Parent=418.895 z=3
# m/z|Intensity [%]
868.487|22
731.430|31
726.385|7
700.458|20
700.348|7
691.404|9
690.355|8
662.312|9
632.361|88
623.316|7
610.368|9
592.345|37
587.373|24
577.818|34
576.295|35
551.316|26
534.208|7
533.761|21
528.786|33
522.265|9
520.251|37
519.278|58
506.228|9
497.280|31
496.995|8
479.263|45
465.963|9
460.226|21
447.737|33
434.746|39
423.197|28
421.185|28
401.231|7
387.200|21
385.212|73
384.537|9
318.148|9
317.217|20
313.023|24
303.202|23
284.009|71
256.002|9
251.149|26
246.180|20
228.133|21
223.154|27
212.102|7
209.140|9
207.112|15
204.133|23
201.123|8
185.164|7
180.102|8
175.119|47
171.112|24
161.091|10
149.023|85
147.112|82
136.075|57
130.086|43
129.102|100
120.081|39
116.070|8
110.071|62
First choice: TPSTHVLSEGVK
Assignment confidence: 99%
Could also be: none close
Elemental formula: C54H91N15O19; Theoretical neutral mass: 1253.6616 Da; Matched intensity: 42%; Species: Homo sapiens; Measured neutral mass: 1253.663 Da; Order not fixed by the main ion series: S3-T4, S8-E9
Peak identities:
* 110.07 = immonium H
* 129.10 = y1-H2O
* 130.09 = y1-NH3
* 147.11 = y1
* 171.11 = a2
* 246.18 = y2
* 303.20 = y3
* 385.21 = y11^3
* 423.20 = int PSTH
* 434.75 = y8^2
* 506.23 = b5-H2O
* 519.28 = y5
* 522.27 = int PSTHV
* 528.79 = y10^2
* 623.32 = b6
* 632.36 = y6
* 731.43 = y7
* 868.49 = y8

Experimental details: The sample originates from Homo sapiens. Digest: trypsin. For these spectra the fragmentation method was HCD.